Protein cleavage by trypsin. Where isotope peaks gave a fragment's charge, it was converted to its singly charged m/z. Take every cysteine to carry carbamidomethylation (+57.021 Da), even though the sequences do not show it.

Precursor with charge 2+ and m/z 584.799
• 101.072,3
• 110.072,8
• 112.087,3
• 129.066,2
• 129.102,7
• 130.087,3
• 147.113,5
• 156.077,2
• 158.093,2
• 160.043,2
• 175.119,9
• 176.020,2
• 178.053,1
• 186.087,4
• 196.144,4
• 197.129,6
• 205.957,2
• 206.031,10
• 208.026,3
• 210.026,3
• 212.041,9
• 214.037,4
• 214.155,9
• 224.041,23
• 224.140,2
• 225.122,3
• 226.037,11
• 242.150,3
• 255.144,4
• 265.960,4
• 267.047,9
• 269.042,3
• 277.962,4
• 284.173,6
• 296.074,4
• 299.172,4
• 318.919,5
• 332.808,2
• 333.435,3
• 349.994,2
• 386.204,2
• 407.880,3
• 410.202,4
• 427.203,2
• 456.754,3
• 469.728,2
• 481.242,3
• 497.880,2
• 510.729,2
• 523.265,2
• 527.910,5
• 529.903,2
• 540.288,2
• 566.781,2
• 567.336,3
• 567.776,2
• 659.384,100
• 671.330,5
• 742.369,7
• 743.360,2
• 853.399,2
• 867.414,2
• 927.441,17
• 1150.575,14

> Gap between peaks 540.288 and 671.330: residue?
The separation is 131.042, consistent with methionine (M) at residue mass 131.040.

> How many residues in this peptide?
Number of residues: 10.

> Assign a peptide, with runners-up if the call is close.
QLGQAMQQHK 99%

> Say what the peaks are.
101.072: a1
110.072: imm. H
129.102: y1-H2O
130.087: y1-NH3
147.113: y1
214.155: a2
224.140: b2-H2O
225.122: b2-NH3
242.150: b2
284.173: y2
299.172: b3
410.202: b4-NH3
427.203: y7-NH3²⁺
481.242: b5-NH3
523.265: y4-NH3
540.288: y4
671.330: y5
742.369: y6
853.399: y7-NH3
867.414: b8-H2O
927.441: y8

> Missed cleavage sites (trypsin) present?
None present.

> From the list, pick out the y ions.
y1, y2, y4, y5, y6 and y8.